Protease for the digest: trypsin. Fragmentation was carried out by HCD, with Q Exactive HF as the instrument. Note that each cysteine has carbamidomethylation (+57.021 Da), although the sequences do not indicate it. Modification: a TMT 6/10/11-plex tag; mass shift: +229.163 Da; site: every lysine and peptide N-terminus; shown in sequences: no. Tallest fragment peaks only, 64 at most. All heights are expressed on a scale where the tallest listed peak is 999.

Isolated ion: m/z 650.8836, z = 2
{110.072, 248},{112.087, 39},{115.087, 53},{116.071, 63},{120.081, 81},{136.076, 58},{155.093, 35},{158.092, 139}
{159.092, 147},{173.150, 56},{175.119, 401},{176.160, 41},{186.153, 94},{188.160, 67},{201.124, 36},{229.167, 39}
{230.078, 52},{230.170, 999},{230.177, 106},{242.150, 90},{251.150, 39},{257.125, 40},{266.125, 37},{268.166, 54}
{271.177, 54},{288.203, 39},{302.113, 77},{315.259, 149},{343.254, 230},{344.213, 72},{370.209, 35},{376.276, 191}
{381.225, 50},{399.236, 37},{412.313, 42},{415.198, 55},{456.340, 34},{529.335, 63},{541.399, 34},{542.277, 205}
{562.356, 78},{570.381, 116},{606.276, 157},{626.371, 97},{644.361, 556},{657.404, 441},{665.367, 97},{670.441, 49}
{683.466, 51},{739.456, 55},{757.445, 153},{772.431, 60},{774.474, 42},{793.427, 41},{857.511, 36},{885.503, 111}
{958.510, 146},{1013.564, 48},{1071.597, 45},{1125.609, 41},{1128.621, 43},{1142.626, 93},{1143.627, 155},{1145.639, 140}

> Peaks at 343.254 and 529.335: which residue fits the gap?
The match is tryptophan (W): gap 186.081, residue mass 186.079.

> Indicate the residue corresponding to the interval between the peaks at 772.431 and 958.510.
The peaks are 186.079 apart, matching tryptophan (W) with residue mass 186.079.

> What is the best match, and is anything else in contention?
LWDLQQLR
Confidence: near certain, 99%

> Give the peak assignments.
immonium R-NH3 at 112.09, y1-NH3 at 158.09, immonium W at 159.09, y1 at 175.12, cleaved tag at 230.17, y2-NH3 at 271.18, y2 at 288.20, a1 at 315.26, b1 at 343.25, internal-LQQ at 370.21, y3-NH3 at 399.24, internal-WDL at 415.20, b2 at 529.34, b3 at 644.36, y5 at 657.40, b4 at 757.45, y6 at 772.43, a5 at 857.51, b5 at 885.50, y7 at 958.51, b6 at 1013.56

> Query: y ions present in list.
y1, y2, y5, y6 and y7.